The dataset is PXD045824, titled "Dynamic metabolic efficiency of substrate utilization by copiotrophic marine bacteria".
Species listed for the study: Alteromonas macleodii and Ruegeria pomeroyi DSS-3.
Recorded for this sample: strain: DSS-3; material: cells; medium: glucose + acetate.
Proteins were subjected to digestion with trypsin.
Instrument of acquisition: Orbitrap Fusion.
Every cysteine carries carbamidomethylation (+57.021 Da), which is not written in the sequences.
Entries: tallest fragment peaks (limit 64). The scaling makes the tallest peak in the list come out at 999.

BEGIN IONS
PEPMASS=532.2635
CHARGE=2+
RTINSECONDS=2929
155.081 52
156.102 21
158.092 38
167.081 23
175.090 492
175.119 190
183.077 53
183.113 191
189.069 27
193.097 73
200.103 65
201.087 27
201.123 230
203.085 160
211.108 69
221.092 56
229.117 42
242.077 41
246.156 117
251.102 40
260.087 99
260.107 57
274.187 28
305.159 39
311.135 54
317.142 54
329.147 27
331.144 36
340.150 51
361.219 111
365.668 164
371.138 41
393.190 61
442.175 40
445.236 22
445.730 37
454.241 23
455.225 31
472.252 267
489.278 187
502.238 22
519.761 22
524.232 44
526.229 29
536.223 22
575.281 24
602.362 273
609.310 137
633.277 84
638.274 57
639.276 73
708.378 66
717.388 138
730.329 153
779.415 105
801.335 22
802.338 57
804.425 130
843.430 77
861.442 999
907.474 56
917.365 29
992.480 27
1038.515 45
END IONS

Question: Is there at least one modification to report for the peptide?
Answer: No, nothing to report.

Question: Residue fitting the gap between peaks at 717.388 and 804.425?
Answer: gap=87.037; residue=serine (S); residue mass=87.032

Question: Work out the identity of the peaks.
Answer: y8 at 861.442, a2 at 175.090, y5 at 602.362, y4-NH3 at 472.252, y1 at 175.119, y4 at 489.278, b2 at 203.085, y6 at 717.388, y7 at 804.425, y3 at 361.219, int. GSD at 260.087, y8-H2O at 843.430, b3 at 260.107, int. GSD-H2O at 242.077, y1-NH3 at 158.092, y2 at 274.187, y9 at 992.480, int. MG at 189.069

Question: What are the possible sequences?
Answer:
1. AMGSDIQSVR (99%)
Likely interfering peptide: EVEAQMQAVHPEAR (3+, m/z 532.26): b2 at 229.117, y2 at 246.156, y5 at 609.310, y6 at 708.378, y7 at 779.415, y8 at 907.474, y9 at 1038.515